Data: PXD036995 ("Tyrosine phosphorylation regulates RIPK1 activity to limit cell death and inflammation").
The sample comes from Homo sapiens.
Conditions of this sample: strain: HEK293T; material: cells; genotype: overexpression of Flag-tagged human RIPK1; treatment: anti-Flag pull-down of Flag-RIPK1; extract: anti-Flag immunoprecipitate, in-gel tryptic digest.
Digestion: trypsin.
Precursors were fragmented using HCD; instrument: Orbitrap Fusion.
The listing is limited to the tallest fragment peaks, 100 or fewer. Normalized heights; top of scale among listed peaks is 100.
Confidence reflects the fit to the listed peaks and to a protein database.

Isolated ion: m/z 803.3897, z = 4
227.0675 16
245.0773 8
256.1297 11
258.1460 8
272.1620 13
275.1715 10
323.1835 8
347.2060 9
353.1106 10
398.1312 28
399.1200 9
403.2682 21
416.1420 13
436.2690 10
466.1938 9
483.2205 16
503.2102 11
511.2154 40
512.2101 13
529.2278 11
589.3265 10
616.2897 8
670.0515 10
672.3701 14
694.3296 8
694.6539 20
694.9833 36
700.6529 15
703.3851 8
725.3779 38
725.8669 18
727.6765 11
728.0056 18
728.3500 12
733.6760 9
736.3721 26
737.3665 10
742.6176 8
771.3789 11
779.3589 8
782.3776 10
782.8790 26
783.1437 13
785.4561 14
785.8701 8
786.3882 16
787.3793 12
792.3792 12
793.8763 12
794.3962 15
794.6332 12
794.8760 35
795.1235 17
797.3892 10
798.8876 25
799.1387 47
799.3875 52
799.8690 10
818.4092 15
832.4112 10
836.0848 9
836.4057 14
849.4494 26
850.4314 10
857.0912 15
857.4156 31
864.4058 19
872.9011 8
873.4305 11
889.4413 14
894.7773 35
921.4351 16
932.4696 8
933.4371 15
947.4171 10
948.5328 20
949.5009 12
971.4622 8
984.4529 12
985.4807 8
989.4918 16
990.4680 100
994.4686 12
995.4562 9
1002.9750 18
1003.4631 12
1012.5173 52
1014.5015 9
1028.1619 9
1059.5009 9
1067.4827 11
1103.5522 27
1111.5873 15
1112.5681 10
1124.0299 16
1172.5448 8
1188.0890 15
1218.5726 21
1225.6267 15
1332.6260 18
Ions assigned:
p-NH3++++ isotope	799.3875
y8+	1012.5173
p-NH3++++	799.1387
b5-H2O+	511.2154
y22+++	894.7773
b4-H2O+	398.1312
y7+	849.4494
y13++	782.8790
y6+	736.3721
p-H2O++++	798.8876
y3+	403.2682
y14++	864.4058
y16++	1002.9750
y25+++	989.4918
y15++	921.4351
b2-H2O+	227.0675
y18++	1124.0299
y9+	1111.5873
y10+	1225.6267
b18+++	700.6529
y21+++	857.0912
y19++	1188.0890
y7-CH4SO+	785.4561
y6-CH4SO+	672.3701
b8+	836.4057
b4+	416.1420
y19+++	792.3792
b17-H2O++	984.4529
b5+	529.2278
y17++	1067.4827
internal LGHK	436.2690
y5+	589.3265
y2+	275.1715
y7-NH3+	832.4112
b4-NH3+	399.1200
b19+++	733.6760
y23+++	932.4696
b20-H2O++	1172.5448
b15-NH3++	872.9011
internal GHK	323.1835
b2+	245.0773
y2-NH3+	258.1460
Peptide candidates:
#1 EDGNILGHKLEYNYN[+0.9840]SHNVYIM[+15.9949]ADKQK, probability 85%
#2 EDGNILGHKLEYNYNSHN[+0.9840]VYIM[+15.9949]ADKQK, probability 5%
The peaks do not settle the modification site.
Modifications: deamidation on N15 and oxidation on M22 | Molecular formula: C140H212N38O47S | Error: +6.5 ppm | Bonds covered: 19 of 26 | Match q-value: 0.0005 | Protein match: Green fluorescent protein (GFP, P42212) | Residues: 132-158 | Species: Aequorea victoria | Neutral mass: 3209.530 Da | Stretches of unproven order: E1-D2, G3-N4, G7-H8, N15-H17, A23-D24, Q26-K27